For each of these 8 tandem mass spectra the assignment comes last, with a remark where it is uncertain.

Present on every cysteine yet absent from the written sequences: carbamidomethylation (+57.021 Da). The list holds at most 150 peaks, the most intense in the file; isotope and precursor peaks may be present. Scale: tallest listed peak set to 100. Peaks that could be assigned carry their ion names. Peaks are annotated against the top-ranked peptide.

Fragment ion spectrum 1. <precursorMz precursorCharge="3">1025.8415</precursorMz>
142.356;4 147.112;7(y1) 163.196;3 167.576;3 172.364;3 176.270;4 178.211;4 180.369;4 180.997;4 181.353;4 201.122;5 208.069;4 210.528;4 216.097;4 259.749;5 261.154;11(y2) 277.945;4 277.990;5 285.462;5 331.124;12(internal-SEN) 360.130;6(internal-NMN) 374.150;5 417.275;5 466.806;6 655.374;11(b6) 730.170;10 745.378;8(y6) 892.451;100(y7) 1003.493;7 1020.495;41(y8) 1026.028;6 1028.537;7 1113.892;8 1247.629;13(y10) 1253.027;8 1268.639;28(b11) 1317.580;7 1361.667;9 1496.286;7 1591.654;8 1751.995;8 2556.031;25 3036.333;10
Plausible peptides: {"KDLGQLQENLEVSENMNLQFENQLNK": 0.90}
Molecular formula: C130H211N37O47S
Calculated monoisotopic mass: 3074.4979 Da

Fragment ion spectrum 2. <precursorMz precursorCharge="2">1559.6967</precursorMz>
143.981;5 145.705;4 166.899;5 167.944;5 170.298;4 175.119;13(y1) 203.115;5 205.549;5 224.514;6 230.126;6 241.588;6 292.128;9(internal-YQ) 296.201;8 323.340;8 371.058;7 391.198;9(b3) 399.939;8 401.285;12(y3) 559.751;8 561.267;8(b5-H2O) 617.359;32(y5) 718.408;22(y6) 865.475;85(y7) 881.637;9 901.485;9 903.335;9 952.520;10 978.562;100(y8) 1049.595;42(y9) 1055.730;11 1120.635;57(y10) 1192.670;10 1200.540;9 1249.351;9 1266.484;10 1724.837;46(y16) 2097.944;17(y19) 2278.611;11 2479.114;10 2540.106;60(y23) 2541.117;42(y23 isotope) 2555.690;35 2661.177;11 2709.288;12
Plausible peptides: {"VYQTSPTDEDEEDDESSAAALFTSELLR": 0.90}
Molecular formula: C131H200N32O56
Calculated monoisotopic mass: 3117.3786 Da

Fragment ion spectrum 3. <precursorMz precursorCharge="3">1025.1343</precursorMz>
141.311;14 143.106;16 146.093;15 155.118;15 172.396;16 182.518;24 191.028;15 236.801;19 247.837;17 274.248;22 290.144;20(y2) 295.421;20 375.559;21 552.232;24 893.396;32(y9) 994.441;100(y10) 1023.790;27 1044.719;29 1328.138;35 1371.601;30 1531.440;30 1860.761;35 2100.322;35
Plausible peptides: {"IGASNMGPVGTGISGSMSGMSTVTGGMGMGLDR": 0.60}

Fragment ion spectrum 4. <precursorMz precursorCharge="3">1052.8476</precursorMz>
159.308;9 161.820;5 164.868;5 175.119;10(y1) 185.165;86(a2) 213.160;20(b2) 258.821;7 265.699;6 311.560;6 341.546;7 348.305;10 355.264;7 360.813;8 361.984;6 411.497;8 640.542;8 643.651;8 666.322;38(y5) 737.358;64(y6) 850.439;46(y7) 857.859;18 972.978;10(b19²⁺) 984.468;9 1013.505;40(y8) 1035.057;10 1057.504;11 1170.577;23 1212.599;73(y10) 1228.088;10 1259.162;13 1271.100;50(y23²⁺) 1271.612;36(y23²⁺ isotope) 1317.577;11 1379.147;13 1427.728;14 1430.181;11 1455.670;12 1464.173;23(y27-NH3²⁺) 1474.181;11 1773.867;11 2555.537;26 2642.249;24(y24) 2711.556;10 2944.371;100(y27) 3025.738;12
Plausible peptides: {"VLSTNTSDNIGGAHFTDTLAQYLASEFQR": 0.90}
Molecular formula: C137H210N38O48
Calculated monoisotopic mass: 3155.5160 Da

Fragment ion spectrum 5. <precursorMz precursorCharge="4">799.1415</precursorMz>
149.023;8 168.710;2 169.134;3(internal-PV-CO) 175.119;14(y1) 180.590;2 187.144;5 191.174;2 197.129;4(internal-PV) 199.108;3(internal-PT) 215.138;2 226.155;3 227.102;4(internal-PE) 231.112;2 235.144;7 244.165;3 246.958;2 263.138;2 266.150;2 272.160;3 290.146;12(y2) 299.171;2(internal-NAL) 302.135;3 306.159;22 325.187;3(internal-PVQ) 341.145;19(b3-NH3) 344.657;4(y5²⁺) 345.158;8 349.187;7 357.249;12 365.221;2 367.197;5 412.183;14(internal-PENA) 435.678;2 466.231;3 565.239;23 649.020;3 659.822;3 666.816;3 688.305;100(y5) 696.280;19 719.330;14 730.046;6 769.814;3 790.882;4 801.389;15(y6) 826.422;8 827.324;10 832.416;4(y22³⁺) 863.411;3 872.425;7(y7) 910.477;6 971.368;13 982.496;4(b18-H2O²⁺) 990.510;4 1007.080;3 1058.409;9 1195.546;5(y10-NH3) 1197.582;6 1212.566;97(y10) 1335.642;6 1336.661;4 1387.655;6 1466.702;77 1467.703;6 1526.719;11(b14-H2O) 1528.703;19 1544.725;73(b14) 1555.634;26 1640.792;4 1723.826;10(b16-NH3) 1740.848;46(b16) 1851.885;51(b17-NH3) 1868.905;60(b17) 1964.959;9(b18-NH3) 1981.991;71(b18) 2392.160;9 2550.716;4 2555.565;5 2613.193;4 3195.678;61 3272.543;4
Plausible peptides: {"QTQFHGSEGRPTAFPVQLPENALPWDDR": 0.90}
Molecular formula: C142H209N41O44
Calculated monoisotopic mass: 3192.5377 Da

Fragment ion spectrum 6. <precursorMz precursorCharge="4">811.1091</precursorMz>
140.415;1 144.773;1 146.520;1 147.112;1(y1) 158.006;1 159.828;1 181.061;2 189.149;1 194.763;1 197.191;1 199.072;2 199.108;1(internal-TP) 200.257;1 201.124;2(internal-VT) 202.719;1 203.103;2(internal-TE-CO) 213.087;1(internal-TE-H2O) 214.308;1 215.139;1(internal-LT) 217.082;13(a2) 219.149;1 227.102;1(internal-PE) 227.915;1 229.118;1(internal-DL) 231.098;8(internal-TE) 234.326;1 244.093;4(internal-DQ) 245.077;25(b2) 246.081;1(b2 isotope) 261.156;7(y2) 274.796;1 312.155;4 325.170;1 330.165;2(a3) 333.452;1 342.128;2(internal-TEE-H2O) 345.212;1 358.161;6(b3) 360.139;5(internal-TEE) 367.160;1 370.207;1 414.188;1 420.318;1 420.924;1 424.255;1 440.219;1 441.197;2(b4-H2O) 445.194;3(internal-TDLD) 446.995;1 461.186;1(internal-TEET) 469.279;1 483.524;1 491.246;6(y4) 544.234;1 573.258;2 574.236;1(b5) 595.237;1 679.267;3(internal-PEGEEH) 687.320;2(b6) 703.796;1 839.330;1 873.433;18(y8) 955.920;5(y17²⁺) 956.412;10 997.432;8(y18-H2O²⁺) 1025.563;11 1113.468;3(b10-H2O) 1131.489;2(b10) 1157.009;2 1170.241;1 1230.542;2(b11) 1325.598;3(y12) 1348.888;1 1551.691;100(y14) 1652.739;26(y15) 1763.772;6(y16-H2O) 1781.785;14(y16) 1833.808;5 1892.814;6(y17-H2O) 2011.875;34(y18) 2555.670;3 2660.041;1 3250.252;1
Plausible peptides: {"DELTDLDQSNVTEETPEGEEHPVADTENK": 0.99}
Molecular formula: C132H205N35O60
Calculated monoisotopic mass: 3240.4066 Da

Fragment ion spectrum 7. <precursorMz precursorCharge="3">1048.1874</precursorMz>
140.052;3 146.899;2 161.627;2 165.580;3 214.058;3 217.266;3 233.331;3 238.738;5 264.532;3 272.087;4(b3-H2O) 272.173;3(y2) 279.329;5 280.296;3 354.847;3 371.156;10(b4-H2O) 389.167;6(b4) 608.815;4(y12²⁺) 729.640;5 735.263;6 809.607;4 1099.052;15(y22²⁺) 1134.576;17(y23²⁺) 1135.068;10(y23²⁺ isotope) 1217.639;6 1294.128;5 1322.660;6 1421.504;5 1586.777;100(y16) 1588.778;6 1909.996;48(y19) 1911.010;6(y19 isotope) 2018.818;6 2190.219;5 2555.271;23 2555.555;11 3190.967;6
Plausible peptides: {"DSSVLSSAQAASEPLLPEGSGPSSSQTATKPR": 0.60}

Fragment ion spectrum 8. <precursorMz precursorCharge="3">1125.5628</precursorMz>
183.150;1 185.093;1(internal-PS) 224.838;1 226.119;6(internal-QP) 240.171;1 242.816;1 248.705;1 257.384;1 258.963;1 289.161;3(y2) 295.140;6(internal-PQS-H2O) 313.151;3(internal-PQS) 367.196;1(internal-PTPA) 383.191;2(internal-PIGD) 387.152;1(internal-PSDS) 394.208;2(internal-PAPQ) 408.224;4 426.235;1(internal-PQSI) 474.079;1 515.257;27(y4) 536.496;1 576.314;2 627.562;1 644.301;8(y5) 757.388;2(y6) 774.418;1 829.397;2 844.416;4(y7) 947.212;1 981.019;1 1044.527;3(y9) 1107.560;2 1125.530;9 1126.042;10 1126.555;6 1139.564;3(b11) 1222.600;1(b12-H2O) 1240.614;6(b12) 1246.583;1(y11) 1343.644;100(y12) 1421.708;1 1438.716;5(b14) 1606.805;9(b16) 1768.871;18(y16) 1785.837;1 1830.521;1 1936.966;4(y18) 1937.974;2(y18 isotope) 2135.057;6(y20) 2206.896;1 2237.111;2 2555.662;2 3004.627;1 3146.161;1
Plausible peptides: {"QQPIGDASTLQTPTPAPQSIPSDSLSLEPENR": 0.90}
Molecular formula: C143H232N40O54
Calculated monoisotopic mass: 3373.6638 Da

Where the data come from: Material from Mus musculus was analysed. Digestion protease: trypsin. MS/MS acquired on Q Exactive HF. The software merged each recognised isotope cluster into one peak at charge 1.